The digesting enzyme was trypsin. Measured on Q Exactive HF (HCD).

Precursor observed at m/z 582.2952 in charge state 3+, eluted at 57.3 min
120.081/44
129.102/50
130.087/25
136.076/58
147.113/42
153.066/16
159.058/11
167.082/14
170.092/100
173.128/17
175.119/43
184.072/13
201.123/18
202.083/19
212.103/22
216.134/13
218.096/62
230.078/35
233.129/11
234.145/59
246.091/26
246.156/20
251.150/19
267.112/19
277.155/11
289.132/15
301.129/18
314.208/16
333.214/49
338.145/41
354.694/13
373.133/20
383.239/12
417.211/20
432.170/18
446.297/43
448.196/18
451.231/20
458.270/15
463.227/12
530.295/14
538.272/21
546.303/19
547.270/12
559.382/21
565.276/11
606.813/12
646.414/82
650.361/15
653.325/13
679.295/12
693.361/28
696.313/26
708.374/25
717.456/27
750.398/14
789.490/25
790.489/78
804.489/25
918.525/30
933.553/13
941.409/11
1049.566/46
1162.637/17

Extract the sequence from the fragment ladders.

A neutral mass of 1743.864 Da follows from the precursor at m/z 582.2952 with charge 3+.

For the y series, read from the C-terminus and start from water plus a proton (19.018):
y1 147.113: +128.095 = K
y2 234.145: +87.032 = S
y3 333.214: +99.069 = V
y4 446.297: +113.083 = L/I
y5 559.382: +113.085 = L/I
y6 646.414: +87.032 = S
y7 717.456: +71.042 = A
y8 804.489: +87.033 = S
y9 918.525: +114.036 = N
y10 1049.566: +131.041 = M
Intact peptide (MH+) less the final y ion: 695.31 = a gap, not read here

Reading the b ions from the N-terminus, with a proton (1.007) as the start:
b2 246.091: +245.084 = a gap that fits M + N (order open)
b 696.313: +450.222 = a gap, not read here
b 941.409: +245.096 = a gap that fits M + N (order open)

Together the steps give (245.084 Da)(450.222 Da)MNSASLLVSK, with each open stretch written as its mass. Any L could be I.

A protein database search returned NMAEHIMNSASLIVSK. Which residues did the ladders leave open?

Gap 245.084 -> NM (245.083)
Gap 450.222 -> AEHI (450.223)
Whole peptide: calculated 1743.865 Da, measured 1743.864.

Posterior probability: 99%
Fragment matches:
129.102  y1-H2O
130.087  y1-NH3
147.113  y1
216.134  y2-H2O
218.096  a2
234.145  y2
246.091  b2
289.132  a3
314.208  internal SLI
333.214  y3
338.145  internal AEH
446.297  y4
451.231  internal AEHI
559.382  y5
646.414  y6
650.361  y12^2+
679.295  b6-NH3
696.313  b6
717.456  y7
750.398  y14^2+
804.489  y8
918.525  y9
941.409  b8
1049.566  y10